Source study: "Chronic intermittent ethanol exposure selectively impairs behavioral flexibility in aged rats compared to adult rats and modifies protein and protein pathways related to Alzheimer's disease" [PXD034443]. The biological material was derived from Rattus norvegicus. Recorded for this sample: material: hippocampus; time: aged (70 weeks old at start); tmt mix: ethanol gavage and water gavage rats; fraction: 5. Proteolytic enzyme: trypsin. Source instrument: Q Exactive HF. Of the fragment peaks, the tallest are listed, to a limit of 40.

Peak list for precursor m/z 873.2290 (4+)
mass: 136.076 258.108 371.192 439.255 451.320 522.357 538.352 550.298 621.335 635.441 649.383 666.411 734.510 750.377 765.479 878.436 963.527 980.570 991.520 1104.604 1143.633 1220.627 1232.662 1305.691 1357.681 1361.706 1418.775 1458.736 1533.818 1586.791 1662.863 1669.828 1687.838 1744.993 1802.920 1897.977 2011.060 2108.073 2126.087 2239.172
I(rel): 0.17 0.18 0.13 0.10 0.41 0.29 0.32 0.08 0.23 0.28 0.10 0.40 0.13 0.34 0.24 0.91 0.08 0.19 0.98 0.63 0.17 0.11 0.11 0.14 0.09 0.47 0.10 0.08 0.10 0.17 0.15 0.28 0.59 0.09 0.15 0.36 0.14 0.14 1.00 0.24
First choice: (tmtpro)-AAYSFYNVHTQTPLLDLMSDALVLAK(tmtpro)
Estimated confidence: very high, 99%
Modifications: a TMTpro tag on the N-terminus and a TMTpro tag on K26; Elemental formula: C148[13C]14H255N33[15N]4O45S; Calculated monoisotopic mass: 3488.8875 Da; Intensity explained: 42%; Bond coverage: 13 of 25; Species: Rattus norvegicus; Neutral mass: 3488.887 Da
What each peak is: 136.08 (imm Y), 439.26 (int PLLD), 451.32 (y1), 522.36 (y2), 635.44 (y3), 734.51 (y4), 1220.63 (b8), 1357.68 (b9), 1458.74 (b10), 1586.79 (b11), 1669.83 (b12-H2O), 1687.84 (b12), 1897.98 (b14), 2011.06 (b15), 2108.07 (b16-H2O), 2126.09 (b16), 2239.17 (b17)